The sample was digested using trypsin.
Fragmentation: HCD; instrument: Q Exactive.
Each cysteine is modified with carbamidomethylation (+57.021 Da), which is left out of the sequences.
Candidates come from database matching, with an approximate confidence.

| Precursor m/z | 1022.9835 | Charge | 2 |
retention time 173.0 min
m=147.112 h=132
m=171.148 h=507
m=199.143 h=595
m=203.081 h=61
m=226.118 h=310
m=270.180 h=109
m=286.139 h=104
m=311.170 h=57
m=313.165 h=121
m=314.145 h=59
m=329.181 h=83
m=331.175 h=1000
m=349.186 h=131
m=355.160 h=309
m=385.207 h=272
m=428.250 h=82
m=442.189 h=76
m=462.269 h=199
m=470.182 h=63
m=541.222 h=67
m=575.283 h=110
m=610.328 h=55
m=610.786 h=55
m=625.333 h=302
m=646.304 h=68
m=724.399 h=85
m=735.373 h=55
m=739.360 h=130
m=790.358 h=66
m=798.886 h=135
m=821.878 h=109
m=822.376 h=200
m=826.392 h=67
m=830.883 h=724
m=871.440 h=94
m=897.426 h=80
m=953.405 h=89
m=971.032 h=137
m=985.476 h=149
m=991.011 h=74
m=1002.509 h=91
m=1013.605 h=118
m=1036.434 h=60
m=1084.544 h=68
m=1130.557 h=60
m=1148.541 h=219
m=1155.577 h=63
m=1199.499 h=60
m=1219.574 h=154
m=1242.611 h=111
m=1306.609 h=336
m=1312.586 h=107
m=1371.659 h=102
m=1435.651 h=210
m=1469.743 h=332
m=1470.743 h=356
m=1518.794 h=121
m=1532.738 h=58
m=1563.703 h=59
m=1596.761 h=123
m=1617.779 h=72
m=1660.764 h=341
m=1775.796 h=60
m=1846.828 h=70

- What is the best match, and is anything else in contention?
  VVADPQESAYNM(ox)VYLW(ox)K (90%)

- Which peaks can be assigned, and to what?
  147.11 -> y1, 171.15 -> a2, 199.14 -> b2, 226.12 -> internal PQ, 270.18 -> b3, 286.14 -> internal VAD, 331.18 -> y2-H2O, 349.19 -> y2, 355.16 -> internal PQE, 385.21 -> b4, 442.19 -> internal PQES, 462.27 -> y3, 625.33 -> y4, 724.40 -> y5, 739.36 -> b7, 798.89 -> y13-CH4SO++, 821.88 -> y13-H2O++, 822.38 -> y13-NH3++, 826.39 -> b8, 830.88 -> y13++, 871.44 -> y6, 897.43 -> b9, 985.48 -> y7, 1084.54 -> y8-CH4SO, 1148.54 -> y8, 1155.58 -> y9-CH4SO, 1219.57 -> y9, 1242.61 -> y10-CH4SO, 1306.61 -> y10, 1371.66 -> y11-CH4SO, 1435.65 -> y11, 1563.70 -> y12, 1596.76 -> y13-CH4SO, 1660.76 -> y13, 1775.80 -> y14, 1846.83 -> y15

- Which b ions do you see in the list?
  b2, b3, b4, b7, b8 and b9.

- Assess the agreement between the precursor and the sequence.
  The mass error is -4.3 ppm, as the calculated m/z is 1022.9879.

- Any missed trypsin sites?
  No missed cleavages.

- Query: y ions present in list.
  y1, y2, y3, y4, y5, y6, y7, y8, y9, y10, y11, y12, y13, y14 and y15.